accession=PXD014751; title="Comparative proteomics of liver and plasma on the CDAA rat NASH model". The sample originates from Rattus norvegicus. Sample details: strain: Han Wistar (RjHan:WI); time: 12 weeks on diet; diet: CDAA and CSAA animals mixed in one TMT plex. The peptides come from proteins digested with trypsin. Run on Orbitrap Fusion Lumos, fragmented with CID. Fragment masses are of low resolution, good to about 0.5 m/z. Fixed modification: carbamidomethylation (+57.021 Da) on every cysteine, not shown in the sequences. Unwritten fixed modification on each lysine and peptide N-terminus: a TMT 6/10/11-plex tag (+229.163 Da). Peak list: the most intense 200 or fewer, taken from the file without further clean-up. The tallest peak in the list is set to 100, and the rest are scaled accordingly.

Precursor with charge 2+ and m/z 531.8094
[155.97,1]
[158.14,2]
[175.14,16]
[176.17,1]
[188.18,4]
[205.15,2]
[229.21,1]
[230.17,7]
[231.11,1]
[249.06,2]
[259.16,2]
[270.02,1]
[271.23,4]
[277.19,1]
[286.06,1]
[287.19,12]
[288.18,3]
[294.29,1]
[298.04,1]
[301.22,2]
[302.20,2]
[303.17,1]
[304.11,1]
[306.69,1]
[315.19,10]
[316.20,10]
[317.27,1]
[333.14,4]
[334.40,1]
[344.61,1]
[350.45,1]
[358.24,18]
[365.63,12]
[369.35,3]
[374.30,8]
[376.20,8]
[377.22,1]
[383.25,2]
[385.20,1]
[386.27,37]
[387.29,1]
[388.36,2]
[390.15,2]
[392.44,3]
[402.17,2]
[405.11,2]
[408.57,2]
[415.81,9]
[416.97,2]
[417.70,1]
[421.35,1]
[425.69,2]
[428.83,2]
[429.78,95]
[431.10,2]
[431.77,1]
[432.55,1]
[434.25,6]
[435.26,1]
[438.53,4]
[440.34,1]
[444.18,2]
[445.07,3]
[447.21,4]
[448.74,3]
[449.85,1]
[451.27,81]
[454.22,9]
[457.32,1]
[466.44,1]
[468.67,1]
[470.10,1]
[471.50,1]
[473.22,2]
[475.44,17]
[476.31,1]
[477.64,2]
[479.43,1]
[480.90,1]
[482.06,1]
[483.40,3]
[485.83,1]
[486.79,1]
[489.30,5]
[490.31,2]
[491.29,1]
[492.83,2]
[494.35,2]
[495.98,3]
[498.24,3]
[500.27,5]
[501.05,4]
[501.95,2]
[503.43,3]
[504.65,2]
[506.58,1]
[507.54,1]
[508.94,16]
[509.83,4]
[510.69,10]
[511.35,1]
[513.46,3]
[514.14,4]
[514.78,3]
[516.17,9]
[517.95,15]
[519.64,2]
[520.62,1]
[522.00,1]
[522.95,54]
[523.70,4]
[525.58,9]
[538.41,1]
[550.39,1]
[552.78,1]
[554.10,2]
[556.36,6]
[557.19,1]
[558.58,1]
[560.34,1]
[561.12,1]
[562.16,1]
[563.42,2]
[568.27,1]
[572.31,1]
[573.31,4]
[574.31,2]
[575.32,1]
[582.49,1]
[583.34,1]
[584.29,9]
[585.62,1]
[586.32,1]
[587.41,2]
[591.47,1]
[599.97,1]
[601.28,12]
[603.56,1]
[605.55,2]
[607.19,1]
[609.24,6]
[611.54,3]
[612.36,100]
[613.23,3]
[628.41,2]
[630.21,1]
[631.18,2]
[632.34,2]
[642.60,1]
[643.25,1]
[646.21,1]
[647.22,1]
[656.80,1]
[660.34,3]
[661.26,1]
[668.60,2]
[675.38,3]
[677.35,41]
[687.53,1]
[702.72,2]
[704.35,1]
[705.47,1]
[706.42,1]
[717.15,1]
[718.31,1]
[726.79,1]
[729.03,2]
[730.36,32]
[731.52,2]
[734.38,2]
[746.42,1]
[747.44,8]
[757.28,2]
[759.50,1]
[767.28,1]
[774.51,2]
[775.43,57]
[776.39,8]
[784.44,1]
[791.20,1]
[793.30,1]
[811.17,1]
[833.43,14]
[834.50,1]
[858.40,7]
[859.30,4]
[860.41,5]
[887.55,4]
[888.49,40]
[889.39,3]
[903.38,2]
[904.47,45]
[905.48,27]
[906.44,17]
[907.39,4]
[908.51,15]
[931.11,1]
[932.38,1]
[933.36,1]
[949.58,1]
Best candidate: GVPEYIR
Certainty: 0.98
Alternatives: n/a
Modifications: only the fixed ones
Explained intensity: 42%
Bond coverage: 6 of 6
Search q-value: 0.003
Protein's organism: Rattus norvegicus
Neutral mass: 1061.604 Da
Residues the ladder does not order: none
Labelled peaks: 175.14 [y1], 288.18 [y2], 451.27 [y3], 677.35 [y5], 776.39 [y6], 287.19 [b1], 386.27 [b2], 483.40 [b3], 612.36 [b4], 775.43 [b5], 888.49 [b6], 158.14 [y1-NH3], 271.23 [y2-NH3], 434.25 [y3-NH3], 660.34 [y5-NH3], 259.16 [a1], 358.24 [a2], 747.44 [a5], 522.95 [prec-H2O(2+)], 387.29 [b2 isotope], 435.26 [y3-NH3 isotope], 613.23 [b4 isotope], 661.26 [y5-NH3 isotope], 889.39 [b6 isotope]